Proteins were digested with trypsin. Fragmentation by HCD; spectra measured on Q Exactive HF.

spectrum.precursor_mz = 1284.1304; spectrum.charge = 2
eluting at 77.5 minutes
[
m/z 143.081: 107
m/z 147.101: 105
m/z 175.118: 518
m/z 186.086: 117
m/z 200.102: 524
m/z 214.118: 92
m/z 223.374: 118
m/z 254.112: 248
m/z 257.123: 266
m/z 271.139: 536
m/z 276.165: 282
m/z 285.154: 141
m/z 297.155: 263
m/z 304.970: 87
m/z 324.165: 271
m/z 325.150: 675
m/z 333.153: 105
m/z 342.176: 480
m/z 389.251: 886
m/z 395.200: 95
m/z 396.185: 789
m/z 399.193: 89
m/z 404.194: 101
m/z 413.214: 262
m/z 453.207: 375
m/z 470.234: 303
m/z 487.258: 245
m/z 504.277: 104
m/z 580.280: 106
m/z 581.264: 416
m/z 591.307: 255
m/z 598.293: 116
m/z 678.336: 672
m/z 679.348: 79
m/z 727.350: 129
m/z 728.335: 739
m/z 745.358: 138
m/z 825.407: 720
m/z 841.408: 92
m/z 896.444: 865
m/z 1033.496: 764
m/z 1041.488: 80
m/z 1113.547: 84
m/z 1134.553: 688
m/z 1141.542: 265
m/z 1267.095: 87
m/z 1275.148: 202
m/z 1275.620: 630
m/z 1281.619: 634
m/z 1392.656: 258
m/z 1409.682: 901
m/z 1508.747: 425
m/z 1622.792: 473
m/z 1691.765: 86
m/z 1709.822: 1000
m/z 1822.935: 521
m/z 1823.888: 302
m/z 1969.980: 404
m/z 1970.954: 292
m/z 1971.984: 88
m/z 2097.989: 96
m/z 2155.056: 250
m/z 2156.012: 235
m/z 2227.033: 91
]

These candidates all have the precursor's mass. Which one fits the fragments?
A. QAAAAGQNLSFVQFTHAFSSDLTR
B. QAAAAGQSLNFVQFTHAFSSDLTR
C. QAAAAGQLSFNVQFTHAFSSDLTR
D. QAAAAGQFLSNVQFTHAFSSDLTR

The answer is D, QAAAAGQFLSNVQFTHAFSSDLTR. A count of matched b and y ions gives 22 for A, 22 for B, 23 for C and 25 for D.

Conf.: 99%
Fragment annotation: y15 1709.822 | y12 1409.682 | y3 389.251 | y8 896.444 | b5-17 396.185 | y9 1033.496 | b8-17 728.335 | y7 825.407 | y10 1134.553 | b4-17 325.150 | y6 678.336 | y11 1281.619 | precursor-17^2 1275.620 | b3 271.139 | b2 200.102 | y1 175.118 | b4 342.176 | y14 1622.792 | y13 1508.747 | b7-17 581.264 | y17 1969.980 | b6-17 453.207 | b6 470.234 | y2 276.165 | b4-18 324.165 | internal AGQ 257.123 | b5 413.214 | y12-17 1392.656 | y5 591.307 | y19 2155.056 | b3-17 254.112 | internal AAAA 285.154 | b8 745.358 | b8-18 727.350 | internal GQ 186.086 | b7 598.293 | internal AA 143.081 | b7-18 580.280 | internal GQF 333.153 | y4 504.277 | internal AGQF 404.194 | b5-18 395.200 | internal NV 214.118 | y20^2 1113.547